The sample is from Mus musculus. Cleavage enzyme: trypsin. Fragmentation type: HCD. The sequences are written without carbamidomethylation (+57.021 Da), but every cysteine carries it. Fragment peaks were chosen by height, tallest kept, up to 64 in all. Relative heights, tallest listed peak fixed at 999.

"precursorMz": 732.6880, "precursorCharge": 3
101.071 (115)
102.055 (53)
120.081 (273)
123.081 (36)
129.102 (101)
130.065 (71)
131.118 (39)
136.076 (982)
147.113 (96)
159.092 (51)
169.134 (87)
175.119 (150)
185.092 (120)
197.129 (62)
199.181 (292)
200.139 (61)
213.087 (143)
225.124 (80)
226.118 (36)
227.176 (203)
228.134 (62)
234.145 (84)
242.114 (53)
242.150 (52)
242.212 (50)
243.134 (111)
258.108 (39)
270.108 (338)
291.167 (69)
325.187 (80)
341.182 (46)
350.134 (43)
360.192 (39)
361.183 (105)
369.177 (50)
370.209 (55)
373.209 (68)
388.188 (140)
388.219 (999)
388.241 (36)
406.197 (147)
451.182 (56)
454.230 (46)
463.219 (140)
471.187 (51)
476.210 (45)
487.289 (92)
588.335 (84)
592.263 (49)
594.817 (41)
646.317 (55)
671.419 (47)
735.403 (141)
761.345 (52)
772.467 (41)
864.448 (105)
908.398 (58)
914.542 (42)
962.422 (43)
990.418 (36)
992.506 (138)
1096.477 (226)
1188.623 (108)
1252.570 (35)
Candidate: (+27.99)-ITYGETGGNSPVQEFTVPGSK
Reliability: 85%
Next best: IT(+27.99)YGETGGNSPVQEFTVPGSK - 5%
These differ only in where the modification sits.
Mods: formylation on the N-terminus | Molecular formula: C96H146N24O35 | Precursor mass error: +1.8 ppm | Intensity explained: 67% | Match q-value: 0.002 | Protein match: Fibronectin (Fn1, P11276) | Order not fixed by the main ion series: I1-T2, T6-S10, P11-V12
Peak assignments under the best match: 101.071 = immonium Q, 102.055 = immonium E, 120.081 = immonium F, 129.102 = y1-H2O, 136.076 = immonium Y, 147.113 = y1, 169.134 = int PV-CO, 185.092 = int SP, 197.129 = int PV, 200.139 = int VQ-CO, 225.124 = b2-H2O, 228.134 = int VQ, 234.145 = y2, 242.114 = int PGS, 243.134 = b2, 258.108 = int QE, 291.167 = y3, 325.187 = int PVQ, 341.182 = int VPGS, 350.134 = int YGE, 370.209 = y4-H2O, 388.188 = b3-H2O, 388.219 = y4, 406.197 = b3, 451.182 = int TYGE, 454.230 = int PVQE, 463.219 = b4, 487.289 = y5, 588.335 = y6, 592.263 = b5, 594.817 = y11 2+, 735.403 = y7, 864.448 = y8, 990.418 = b10-H2O, 992.506 = y9, 1188.623 = y11